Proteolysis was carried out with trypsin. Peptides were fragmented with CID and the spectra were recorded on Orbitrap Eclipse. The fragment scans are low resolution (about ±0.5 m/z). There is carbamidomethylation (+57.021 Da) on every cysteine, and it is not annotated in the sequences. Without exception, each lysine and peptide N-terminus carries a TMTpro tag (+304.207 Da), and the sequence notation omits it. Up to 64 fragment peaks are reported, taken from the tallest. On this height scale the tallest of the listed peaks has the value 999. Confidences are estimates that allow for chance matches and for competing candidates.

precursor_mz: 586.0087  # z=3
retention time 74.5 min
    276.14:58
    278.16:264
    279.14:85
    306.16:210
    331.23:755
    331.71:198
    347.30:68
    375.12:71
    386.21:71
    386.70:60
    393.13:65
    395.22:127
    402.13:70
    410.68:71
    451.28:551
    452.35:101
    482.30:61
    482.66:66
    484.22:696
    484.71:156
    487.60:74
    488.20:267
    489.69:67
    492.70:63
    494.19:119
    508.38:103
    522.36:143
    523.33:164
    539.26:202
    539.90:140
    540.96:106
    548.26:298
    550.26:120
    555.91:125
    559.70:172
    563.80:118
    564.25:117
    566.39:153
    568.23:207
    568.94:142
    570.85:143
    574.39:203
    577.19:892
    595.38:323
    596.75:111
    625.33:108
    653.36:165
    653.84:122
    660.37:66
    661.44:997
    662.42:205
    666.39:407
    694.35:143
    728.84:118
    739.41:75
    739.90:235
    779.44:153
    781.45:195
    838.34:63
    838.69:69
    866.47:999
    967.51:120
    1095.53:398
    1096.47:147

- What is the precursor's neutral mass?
  1755.004 Da, the result of (m/z minus 1.00728) times 3.

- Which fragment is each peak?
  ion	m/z
y3^2	331.23
y4^2	395.22
b5-18^2	410.68
y1	451.28
b6^2	484.22
y6^2	488.20
b7-18^2	539.26
b7^2	548.26
y2	564.25
b8^2	596.75
b9^2	653.84
y3	661.44
y3 isotope	662.42
a3	666.39
b3	694.35
b4	781.45
b5	838.69
b6	967.51
b7	1095.53
b7 isotope	1096.47

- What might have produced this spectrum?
  FELSGEQPLK
Confidence: 99%

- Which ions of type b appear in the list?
  b3, b4, b5, b6, b7, b8 and b9.

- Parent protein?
  Siderophore biosynthesis non-ribosomal peptide synthetase modules, Bacillibactin synthetase component F (KY5_0656c, A0A291Q2H8), residues 1153 to 1162.

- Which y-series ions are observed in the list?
  y1, y2, y3, y4 and y6.